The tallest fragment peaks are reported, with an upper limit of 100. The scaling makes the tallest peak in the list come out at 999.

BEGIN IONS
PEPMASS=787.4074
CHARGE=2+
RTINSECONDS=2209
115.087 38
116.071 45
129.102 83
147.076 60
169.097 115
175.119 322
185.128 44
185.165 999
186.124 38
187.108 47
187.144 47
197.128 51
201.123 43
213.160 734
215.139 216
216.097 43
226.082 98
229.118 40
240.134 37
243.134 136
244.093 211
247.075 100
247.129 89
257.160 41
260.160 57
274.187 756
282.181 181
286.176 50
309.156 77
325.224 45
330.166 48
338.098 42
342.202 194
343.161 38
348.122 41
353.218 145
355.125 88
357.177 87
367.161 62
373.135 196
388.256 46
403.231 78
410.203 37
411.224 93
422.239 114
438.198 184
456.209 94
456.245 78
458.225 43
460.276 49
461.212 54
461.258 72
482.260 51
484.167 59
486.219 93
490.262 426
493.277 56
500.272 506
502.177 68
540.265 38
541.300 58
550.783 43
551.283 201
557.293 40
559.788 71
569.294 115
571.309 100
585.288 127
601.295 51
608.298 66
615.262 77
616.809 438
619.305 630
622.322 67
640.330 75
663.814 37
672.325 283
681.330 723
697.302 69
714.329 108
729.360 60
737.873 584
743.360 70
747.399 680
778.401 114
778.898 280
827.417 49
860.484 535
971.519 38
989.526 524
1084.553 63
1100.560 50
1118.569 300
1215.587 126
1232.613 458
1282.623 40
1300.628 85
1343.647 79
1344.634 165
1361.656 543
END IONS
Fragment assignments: y1 +R 175.12, y2 +V 274.19, y3 +E 403.23, y4 +S 490.26, y5 +E 619.31, y6 +K 747.40, y7 +L 860.48, y8 +E 989.53, y9 +E 1118.57, y9²⁺ 559.79, y10 +N 1232.61, y10²⁺ 616.81, y11 +E 1361.66, y11²⁺ 681.33, y12²⁺ +L 737.87, b2 +VL 213.16, b3 +E 342.20, b4 +N 456.25, b5 +E 585.29, b6 +E 714.33, b7 +L 827.42, b9 +KE 1084.55, b11 +SE 1300.63, y2-NH3 257.16, y5-H2O 601.30, y8-H2O 971.52, y9-H2O 1100.56, y9-H2O²⁺ 550.78, y10-NH3 1215.59, y10-NH3²⁺ 608.30, y11-H2O 1343.65, y11-NH3 1344.63, y11-H2O²⁺ 672.33, y12-NH3²⁺ 729.36, b6-NH3 697.30, b11-H2O 1282.62, a2 185.17, a5 557.29, p-H2O²⁺ 778.40, p-NH3²⁺ 778.90, int. EV-CO 201.12, int. LE-CO 215.14, int. EN-CO 216.10, int. EN-H2O 226.08, int. EV 229.12, int. LE 243.13, int. EN 244.09, int. ENE-H2O 355.13, int. LEN 357.18, int. ENE 373.14, int. LENE 486.22, int. EELK 500.27, int. ENEE 502.18
Candidate peptides:
1. VLENEELKESEVR 99%
Molecular formula: C66H112N18O26; Theoretical neutral mass: 1572.7995 Da; Mass error: +0.5 ppm; Explained intensity: 79%; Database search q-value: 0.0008; Protein match: Vitellogenin-2 (vit-2, P05690); Organism: Caenorhabditis elegans; Termini: one end was not made by the enzyme; Order not fixed by the main ion series: none

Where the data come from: The sample is from Caenorhabditis elegans. Sample details: material: whole worms; genotype: wild type; time: day 5 of adulthood; extract: diGly (K-ε-GG) peptide enrichment; treatment: vector RNAi (control). Digestion: trypsin. Which instrument and fragmentation? Q Exactive HF and HCD.